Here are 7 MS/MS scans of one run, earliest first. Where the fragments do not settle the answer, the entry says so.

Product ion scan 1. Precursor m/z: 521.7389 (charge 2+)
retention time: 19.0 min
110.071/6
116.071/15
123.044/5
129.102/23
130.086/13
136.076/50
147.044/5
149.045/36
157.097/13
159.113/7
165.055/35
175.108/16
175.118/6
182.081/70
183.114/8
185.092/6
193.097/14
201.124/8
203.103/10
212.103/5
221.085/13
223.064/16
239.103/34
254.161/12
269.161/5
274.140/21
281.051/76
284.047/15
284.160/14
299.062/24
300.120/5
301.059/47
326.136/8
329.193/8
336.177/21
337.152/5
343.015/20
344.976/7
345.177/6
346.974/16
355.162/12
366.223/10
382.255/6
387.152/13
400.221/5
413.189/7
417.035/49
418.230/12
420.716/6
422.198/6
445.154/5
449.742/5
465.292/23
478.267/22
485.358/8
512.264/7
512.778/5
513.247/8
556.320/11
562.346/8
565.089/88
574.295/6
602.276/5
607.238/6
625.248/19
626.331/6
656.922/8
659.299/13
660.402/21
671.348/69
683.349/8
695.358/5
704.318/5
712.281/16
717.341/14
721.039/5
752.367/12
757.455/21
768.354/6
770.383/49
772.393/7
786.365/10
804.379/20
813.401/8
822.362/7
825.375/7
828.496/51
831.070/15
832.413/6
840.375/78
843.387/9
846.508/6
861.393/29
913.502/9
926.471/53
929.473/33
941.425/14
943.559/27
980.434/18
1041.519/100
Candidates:
* TTKSPSDSGY, almost certain
Modified residues: none
Calculated mass: 1041.4615 Da
Fragment assignments:
| m/z | ion |
|---|---|
| 182.081 | y_1 +Y |
| 239.103 | y_2 +G |
| 326.136 | y_3 +S |
| 625.248 | y_6 +PSD |
| 712.281 | y_7 +S |
| 840.375 | y_8 +K |
| 941.425 | y_9 +T |
| 203.103 | b_2 +TT |
| 418.230 | b_4 +KS |
| 717.341 | b_7 +PSD |
| 804.379 | b_8 +S |
| 861.393 | b_9 +G |
| 607.238 | y_6-H2O |
| 822.362 | y_8-H2O |
| 185.092 | b_2-H2O |
| 400.221 | b_4-H2O |
| 786.365 | b_8-H2O |
| 843.387 | b_9-H2O |
| 422.198 | b_9-H2O++ |
| 175.108 | a_2 |
| 300.120 | int PSD |
| 387.152 | int SPSD |
| 136.076 | immonium Y |

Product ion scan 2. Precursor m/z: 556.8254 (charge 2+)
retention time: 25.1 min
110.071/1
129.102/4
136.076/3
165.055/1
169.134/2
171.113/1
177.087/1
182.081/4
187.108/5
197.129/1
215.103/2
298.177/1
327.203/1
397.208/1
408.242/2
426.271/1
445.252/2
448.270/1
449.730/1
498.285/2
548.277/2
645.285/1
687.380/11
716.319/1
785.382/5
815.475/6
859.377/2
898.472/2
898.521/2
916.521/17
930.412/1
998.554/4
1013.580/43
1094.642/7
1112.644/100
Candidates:
* VPTKELARQA, almost certain
Modified residues: none
Calculated mass: 1111.6350 Da
Fragment assignments:
| m/z | ion |
|---|---|
| 445.252 | y_4 |
| 687.380 | y_6 +EL |
| 815.475 | y_7 +K |
| 408.242 | y_7++ |
| 916.521 | y_8 +T |
| 1013.580 | y_9 +P |
| 197.129 | b_2 +VP |
| 298.177 | b_3 +T |
| 426.271 | b_4 +K |
| 448.270 | b_8++ |
| 898.521 | y_8-H2O |
| 498.285 | y_9-H2O++ |
| 169.134 | a_2 |
| 1112.644 | precursor |
| 327.203 | int PTK |

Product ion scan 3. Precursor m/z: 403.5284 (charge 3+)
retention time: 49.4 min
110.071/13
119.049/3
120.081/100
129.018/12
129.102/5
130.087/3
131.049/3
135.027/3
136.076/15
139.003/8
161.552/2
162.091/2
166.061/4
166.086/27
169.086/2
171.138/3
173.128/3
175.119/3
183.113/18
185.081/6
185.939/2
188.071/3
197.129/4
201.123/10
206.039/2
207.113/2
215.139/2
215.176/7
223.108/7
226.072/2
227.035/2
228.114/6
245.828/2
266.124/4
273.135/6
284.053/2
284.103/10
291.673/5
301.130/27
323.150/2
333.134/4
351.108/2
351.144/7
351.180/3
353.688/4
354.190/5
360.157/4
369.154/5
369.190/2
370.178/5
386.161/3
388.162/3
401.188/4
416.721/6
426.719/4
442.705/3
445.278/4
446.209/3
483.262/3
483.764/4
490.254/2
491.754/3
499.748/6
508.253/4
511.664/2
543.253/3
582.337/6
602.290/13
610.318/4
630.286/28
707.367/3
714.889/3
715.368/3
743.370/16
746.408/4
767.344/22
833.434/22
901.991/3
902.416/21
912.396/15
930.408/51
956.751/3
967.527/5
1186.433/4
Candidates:
* YHSERQELF, almost certain
Modified residues: none
Calculated mass: 1207.5622 Da
Fragment assignments:
| m/z | ion |
|---|---|
| 166.086 | y_1 +F |
| 301.130 | b_2 +YH |
| 388.162 | b_3 +S |
| 401.188 | b_6++ +ERQ |
| 930.408 | b_7 +E |
| 912.396 | b_7-H2O |
| 273.135 | a_2 |
| 902.416 | a_7 |
| 543.253 | int ERQE |
| 110.071 | immonium H |
| 120.081 | immonium F |
| 136.076 | immonium Y |

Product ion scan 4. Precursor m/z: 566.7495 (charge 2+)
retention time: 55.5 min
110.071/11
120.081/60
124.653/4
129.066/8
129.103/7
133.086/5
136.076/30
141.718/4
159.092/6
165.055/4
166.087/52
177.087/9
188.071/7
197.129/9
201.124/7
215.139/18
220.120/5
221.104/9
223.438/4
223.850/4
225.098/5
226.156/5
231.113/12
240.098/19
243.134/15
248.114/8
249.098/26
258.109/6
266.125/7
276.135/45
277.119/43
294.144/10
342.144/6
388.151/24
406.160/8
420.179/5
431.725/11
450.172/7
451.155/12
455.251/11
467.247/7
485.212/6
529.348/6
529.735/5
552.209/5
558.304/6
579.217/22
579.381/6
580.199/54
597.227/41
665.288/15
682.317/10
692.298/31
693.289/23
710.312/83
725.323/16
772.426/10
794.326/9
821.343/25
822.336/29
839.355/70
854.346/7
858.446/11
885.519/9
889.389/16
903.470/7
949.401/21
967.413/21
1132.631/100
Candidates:
* QHSDELEQF, almost certain
Modified residues: none
Calculated mass: 1131.4833 Da
Fragment assignments:
| m/z | ion |
|---|---|
| 166.087 | y_1 +F |
| 294.144 | y_2 +Q |
| 266.125 | b_2 +QH |
| 597.227 | b_5 +SDE |
| 710.312 | b_6 +L |
| 839.355 | b_7 +E |
| 420.179 | b_7++ |
| 967.413 | b_8 +Q |
| 276.135 | y_2-H2O |
| 277.119 | y_2-NH3 |
| 406.160 | y_3-NH3 |
| 248.114 | b_2-H2O |
| 249.098 | b_2-NH3 |
| 450.172 | b_4-H2O |
| 451.155 | b_4-NH3 |
| 579.217 | b_5-H2O |
| 580.199 | b_5-NH3 |
| 692.298 | b_6-H2O |
| 693.289 | b_6-NH3 |
| 821.343 | b_7-H2O |
| 822.336 | b_7-NH3 |
| 949.401 | b_8-H2O |
| 682.317 | a_6 |
| 215.139 | int EL-CO |
| 225.098 | int HS |
| 240.098 | int EQ-H2O |
| 243.134 | int EL |
| 258.109 | int EQ |
| 110.071 | immonium H |
| 120.081 | immonium F |

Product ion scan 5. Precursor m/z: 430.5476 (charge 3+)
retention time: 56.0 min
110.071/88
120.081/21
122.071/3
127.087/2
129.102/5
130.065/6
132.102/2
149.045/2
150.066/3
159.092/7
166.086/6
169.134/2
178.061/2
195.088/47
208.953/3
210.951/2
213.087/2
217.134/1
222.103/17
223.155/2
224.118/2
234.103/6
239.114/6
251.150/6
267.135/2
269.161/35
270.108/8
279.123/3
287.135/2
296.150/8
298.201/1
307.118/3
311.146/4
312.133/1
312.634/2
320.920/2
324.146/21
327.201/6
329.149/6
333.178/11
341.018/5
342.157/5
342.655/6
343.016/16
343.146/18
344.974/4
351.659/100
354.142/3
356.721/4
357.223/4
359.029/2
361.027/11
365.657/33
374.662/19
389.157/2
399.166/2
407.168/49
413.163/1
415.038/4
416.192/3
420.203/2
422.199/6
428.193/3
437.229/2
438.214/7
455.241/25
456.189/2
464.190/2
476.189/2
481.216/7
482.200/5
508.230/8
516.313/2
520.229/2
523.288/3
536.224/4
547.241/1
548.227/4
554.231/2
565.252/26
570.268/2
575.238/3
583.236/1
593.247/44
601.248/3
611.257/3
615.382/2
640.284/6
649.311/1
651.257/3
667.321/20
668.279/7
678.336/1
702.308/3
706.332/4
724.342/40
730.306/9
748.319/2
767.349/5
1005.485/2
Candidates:
* THDQWVKQTF, almost certain
Modified residues: none
Calculated mass: 1288.6200 Da
Fragment assignments:
| m/z | ion |
|---|---|
| 166.086 | y_1 +F |
| 267.135 | y_2 +T |
| 523.288 | y_4 +KQ |
| 239.114 | b_2 +TH |
| 354.142 | b_3 +D |
| 482.200 | b_4 +Q |
| 668.279 | b_5 +W |
| 767.349 | b_6 +V |
| 464.190 | b_4-H2O |
| 651.257 | b_5-NH3 |
| 1005.485 | b_8-H2O |
| 640.284 | a_5 |
| 110.071 | immonium H |
| 120.081 | immonium F |
| 159.092 | immonium W |

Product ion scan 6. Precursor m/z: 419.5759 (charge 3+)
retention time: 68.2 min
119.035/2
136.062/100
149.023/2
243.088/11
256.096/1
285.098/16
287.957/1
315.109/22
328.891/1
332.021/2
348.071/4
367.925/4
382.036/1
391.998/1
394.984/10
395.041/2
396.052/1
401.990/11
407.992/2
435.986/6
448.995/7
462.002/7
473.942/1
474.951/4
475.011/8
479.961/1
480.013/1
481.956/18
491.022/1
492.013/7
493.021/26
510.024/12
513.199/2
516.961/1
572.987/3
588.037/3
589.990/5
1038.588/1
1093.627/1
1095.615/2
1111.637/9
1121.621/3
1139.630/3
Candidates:
* RPIWLRESTV, about even
Fragment assignments:
| m/z | ion |
|---|---|
| 1038.588 | b_8 |
| 1139.630 | b_9 +T |
| 1121.621 | b_9-H2O |
| 1111.637 | a_9 |

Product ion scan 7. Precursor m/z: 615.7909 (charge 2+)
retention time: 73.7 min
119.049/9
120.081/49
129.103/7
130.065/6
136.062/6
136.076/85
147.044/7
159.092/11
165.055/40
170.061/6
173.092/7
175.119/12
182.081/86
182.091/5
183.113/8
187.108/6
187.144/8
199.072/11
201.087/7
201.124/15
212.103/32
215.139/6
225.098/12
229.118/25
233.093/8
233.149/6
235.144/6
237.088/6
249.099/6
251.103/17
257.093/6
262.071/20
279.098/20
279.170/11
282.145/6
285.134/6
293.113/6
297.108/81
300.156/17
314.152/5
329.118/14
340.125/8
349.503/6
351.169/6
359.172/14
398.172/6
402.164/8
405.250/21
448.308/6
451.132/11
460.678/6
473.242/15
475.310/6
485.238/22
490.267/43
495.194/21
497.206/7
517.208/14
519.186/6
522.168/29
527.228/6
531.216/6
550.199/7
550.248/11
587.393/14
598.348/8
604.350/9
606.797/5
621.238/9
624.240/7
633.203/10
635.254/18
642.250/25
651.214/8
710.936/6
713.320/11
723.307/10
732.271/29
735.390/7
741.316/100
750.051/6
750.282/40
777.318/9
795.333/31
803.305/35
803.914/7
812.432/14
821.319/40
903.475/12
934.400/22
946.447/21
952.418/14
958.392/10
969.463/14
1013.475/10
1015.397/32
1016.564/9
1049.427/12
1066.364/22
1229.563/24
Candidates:
* SHDSSQVPNFI, almost certain
Modified residues: none
Calculated mass: 1229.5677 Da
Fragment assignments:
| m/z | ion |
|---|---|
| 279.170 | y_2 +FI |
| 490.267 | y_4 +PN |
| 225.098 | b_2 +SH |
| 340.125 | b_3 +D |
| 642.250 | b_6 +SSQ |
| 741.316 | b_7 +V |
| 952.418 | b_9 +PN |
| 550.248 | b_10++ +F |
| 473.242 | y_4-NH3 |
| 624.240 | b_6-H2O |
| 723.307 | b_7-H2O |
| 934.400 | b_9-H2O |
| 713.320 | a_7 |
| 359.172 | int PNF |
| 120.081 | immonium F |

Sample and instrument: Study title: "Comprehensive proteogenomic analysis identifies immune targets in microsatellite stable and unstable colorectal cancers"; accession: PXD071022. The sample comes from Homo sapiens. Sample conditions: material: primary tumor tissue (colon); clinical group: colorectal adenocarcinoma; extract: HLA class I peptides (W6/32 immunoprecipitation). The peptides were analyzed without enzymatic digestion. These spectra were measured on Orbitrap Ascend.